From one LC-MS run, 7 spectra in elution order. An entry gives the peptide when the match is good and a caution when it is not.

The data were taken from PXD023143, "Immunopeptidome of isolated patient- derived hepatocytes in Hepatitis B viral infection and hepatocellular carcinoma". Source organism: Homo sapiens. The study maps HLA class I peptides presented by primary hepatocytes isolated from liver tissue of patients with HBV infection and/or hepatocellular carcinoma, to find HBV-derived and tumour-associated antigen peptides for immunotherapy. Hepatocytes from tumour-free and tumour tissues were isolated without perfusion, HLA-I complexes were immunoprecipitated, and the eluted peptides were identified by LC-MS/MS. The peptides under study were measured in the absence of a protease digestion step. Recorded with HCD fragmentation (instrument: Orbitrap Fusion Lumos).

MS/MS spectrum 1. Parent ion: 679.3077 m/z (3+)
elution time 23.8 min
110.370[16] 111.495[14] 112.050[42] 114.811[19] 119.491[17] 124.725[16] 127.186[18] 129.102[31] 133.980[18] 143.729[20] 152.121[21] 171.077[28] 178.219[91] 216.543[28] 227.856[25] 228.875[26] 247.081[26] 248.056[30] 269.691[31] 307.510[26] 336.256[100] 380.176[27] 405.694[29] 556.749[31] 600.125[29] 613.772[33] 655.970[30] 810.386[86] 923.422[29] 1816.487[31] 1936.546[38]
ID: none found

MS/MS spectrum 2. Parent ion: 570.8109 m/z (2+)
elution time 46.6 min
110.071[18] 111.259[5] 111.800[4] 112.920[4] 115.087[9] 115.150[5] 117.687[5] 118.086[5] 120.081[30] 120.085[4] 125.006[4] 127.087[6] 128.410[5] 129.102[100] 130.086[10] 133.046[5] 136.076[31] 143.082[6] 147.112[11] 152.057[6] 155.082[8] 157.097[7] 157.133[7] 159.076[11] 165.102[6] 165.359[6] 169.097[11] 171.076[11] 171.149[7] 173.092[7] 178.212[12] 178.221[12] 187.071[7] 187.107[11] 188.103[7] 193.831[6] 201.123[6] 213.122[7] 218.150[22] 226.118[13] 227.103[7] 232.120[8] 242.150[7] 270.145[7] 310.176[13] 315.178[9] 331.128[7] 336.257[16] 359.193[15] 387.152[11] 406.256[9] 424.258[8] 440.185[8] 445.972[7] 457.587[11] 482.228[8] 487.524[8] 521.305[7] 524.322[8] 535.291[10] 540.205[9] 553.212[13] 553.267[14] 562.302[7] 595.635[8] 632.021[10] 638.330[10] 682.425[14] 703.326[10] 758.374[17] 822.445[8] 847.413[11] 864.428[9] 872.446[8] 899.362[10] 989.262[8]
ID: unassigned

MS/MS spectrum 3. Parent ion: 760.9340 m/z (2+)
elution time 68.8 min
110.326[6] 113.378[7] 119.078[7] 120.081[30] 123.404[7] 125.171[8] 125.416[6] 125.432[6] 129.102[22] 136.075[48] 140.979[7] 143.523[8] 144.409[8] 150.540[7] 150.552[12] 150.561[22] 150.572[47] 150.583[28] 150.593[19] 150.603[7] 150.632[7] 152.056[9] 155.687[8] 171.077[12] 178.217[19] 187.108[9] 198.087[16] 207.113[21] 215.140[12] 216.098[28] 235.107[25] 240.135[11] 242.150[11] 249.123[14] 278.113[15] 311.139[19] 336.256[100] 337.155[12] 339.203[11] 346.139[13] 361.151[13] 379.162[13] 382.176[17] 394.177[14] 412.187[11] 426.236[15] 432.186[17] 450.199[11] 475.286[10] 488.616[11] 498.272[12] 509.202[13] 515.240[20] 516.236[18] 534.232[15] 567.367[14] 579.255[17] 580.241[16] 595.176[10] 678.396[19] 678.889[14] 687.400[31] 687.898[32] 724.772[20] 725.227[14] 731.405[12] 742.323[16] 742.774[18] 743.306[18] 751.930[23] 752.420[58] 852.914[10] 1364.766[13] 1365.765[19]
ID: unidentified

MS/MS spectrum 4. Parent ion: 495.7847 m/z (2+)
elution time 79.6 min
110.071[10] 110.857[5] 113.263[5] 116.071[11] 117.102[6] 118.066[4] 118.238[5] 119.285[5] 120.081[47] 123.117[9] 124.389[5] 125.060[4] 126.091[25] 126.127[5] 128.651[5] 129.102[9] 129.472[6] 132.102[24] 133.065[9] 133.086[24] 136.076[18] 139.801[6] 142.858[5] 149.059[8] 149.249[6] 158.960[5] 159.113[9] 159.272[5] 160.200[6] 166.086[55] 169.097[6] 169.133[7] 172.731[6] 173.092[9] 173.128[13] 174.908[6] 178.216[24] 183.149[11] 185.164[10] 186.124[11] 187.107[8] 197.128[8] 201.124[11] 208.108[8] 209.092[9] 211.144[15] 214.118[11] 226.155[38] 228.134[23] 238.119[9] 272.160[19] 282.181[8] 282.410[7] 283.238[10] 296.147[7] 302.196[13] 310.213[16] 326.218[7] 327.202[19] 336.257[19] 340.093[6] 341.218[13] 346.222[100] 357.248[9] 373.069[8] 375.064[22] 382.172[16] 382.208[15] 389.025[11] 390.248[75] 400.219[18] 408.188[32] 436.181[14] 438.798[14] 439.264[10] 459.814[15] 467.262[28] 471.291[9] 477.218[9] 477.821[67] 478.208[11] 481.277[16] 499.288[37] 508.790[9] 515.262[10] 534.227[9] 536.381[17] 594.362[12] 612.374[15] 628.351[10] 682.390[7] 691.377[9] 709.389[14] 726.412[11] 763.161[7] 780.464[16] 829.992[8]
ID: VQTAVINVF
Posterior probability: 0.95
Intensity explained: 19%
Source protein: Proline-rich protein 5-like (PRR5L, Q6MZQ0)
Fragment assignments:
* 120.081 = Imm-F
* 166.086 = y1
* 228.134 = b2
* 382.208 = b4-H2O
* 400.219 = b4
* 471.291 = a5
* 481.277 = b5-H2O
* 499.288 = b5
* 594.362 = b6-H2O
* 612.374 = b6
* 709.389 = b7-NH3
* 726.412 = b7

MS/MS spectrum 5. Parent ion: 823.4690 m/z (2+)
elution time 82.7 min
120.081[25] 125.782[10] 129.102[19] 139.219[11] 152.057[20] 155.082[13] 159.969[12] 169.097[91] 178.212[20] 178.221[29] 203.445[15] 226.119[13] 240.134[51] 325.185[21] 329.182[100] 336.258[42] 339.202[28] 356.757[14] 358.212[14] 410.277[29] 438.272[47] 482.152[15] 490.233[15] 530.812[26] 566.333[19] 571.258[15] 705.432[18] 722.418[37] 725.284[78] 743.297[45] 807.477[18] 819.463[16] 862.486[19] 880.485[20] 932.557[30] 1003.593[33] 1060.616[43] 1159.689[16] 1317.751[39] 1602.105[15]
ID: VPGAIPGIGGIAGVGTPAAA
Posterior probability: 0.90
Intensity explained: 41%
Source protein: Elastin (ELN, P15502)
Fragment assignments:
* 226.119 = internal PGA
* 240.134 = internal PAA
* 325.185 = b4
* 329.182 = y4
* 339.202 = internal PGAI
* 410.277 = a5
* 438.272 = b5
* 705.432 = b8
* 932.557 = b11
* 1003.593 = b12
* 1060.616 = b13
* 1159.689 = b14
* 1317.751 = b16

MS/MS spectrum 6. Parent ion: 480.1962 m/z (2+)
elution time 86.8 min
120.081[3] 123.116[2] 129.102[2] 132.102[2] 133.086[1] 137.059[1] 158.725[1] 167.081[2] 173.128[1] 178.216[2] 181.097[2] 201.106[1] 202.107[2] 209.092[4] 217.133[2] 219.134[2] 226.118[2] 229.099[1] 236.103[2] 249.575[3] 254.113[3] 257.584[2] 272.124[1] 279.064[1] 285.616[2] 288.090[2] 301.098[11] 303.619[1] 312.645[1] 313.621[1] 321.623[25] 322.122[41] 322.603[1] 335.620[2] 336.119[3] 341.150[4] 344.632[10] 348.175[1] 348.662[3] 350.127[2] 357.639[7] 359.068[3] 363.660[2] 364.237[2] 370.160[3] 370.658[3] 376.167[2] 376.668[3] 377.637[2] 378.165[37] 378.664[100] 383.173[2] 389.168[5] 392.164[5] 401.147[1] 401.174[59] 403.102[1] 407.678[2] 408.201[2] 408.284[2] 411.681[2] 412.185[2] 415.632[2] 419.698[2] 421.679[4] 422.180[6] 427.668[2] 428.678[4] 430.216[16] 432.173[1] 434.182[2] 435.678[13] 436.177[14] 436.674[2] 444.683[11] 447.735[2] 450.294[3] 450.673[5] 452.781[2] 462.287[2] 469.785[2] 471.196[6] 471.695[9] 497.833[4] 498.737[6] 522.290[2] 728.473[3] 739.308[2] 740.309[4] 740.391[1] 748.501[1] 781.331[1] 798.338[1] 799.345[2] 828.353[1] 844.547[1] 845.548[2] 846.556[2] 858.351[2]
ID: not identified

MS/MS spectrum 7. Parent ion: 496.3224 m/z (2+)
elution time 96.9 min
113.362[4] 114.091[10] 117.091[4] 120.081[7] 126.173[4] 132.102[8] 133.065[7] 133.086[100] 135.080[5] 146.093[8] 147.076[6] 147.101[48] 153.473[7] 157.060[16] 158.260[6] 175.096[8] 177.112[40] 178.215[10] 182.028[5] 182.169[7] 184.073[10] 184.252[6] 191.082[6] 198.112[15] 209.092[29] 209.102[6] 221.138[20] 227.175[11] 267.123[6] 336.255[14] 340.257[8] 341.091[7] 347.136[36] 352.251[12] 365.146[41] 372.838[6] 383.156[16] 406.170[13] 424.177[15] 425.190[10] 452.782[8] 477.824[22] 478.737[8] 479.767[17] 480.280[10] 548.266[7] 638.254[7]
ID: not identified